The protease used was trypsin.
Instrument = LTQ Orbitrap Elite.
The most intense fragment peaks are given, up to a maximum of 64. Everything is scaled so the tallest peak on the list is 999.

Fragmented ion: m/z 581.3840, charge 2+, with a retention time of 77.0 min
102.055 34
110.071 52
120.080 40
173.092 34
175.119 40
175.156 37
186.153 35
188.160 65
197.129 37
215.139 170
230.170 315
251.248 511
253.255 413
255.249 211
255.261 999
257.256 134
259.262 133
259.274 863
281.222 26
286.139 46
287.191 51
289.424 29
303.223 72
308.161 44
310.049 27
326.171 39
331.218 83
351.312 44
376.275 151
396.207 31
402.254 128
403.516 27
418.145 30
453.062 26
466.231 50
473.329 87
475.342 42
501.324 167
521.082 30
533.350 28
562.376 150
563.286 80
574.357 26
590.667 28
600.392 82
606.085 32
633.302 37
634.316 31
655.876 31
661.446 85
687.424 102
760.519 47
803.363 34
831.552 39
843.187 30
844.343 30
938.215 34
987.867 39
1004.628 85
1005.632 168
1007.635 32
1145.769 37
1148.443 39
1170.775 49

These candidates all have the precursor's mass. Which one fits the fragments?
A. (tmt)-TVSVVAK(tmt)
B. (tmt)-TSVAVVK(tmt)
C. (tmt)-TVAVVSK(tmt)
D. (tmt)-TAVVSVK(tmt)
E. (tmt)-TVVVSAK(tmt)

D, which is (tmt)-TAVVSVK(tmt).

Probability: 0.99
Marked peaks:
ion	m/z
cleaved tag	230.17
b3	501.32
y1	376.28
y3	562.38
b2	402.25
b5	687.42
a3	473.33
y4	661.45
b1	331.22
b4	600.39
a1	303.22
y5	760.52
y2	475.34
y6	831.55